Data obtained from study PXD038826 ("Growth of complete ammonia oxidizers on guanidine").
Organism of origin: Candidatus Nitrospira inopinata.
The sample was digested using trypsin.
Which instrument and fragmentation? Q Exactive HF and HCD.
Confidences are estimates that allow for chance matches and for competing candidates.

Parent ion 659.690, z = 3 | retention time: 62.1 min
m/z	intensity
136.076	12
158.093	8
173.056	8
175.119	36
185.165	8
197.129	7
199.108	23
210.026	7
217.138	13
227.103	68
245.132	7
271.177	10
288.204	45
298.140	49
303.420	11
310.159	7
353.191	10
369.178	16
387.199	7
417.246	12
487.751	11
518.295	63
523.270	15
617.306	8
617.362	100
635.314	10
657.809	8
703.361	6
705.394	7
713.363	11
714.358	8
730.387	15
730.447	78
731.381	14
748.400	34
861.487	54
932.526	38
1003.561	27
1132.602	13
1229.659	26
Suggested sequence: (+43.01)-FSKQTLPEAAMLVTELR
Match probability: 0.55
Next best: FSK(+43.01)QTLPEAAMLVTELR (0.35); another sequence or form (0.10)
Localization is not certain.
Protein: Putative ABC-type transport system, periplasmic binding component (NITINOP_0652, A0A0S4KTH7) | Protein's organism: Candidatus Nitrospira | Observed mass: 1976.048 Da
Labelled peaks (top candidate):
- 158.093: y1-NH3
- 175.119: y1
- 199.108: int(PE-CO)
- 217.138: int(ML-CO)
- 227.103: int(PE)
- 245.132: int(ML)
- 271.177: y2-NH3
- 288.204: y2
- 298.140: int(PEA)
- 369.178: int(PEAA)
- 417.246: y3
- 487.751: b8++
- 518.295: y4
- 523.270: b9++
- 617.306: b5-H2O
- 617.362: y5
- 635.314: b5
- 730.387: b13++
- 730.447: y6
- 748.400: b6
- 861.487: y7
- 932.526: y8
- 1003.561: y9
- 1132.602: y10
- 1229.659: y11